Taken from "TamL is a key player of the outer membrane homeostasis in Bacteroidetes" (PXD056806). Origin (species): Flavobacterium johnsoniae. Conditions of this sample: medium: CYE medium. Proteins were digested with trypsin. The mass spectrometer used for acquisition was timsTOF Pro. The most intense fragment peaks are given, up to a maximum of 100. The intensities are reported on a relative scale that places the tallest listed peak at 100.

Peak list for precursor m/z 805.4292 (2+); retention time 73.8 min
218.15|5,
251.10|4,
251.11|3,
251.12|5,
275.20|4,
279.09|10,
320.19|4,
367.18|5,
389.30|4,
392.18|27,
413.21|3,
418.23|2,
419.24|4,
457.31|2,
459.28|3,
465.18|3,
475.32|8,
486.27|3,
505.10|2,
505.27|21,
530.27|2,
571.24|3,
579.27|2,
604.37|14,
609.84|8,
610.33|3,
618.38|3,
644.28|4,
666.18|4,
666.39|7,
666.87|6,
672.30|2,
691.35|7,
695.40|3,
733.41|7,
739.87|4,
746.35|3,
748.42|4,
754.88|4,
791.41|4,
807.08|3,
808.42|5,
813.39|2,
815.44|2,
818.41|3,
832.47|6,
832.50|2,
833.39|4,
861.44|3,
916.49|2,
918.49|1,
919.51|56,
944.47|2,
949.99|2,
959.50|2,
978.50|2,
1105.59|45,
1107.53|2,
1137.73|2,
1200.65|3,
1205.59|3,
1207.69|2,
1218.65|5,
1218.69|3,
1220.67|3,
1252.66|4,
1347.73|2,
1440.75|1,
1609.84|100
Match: DYIIWSVEESLKK
Conf.: high, 99%
Chemical formula: C75H116N16O23; Theoretical neutral mass: 1608.8399 Da; Precursor error: +2.4 ppm; Explained intensity: 69%; Bond coverage: 9 of 12; Precursor neutral mass: 1608.844 Da
Matched peaks: precursor 1609.84, y8 919.51, y9 1105.59, b3 392.18, b4 505.27, y5 604.37, b2 279.09, y4 475.32, y10(2+) 609.84, b5 691.35, y11(2+) 666.39, y6 733.41, y7 832.47, y2 275.20, y10-H2O 1200.65, a2 251.11, IWSV internal 486.27, y10 1218.69, y4-H2O 457.31, y7-NH3 815.44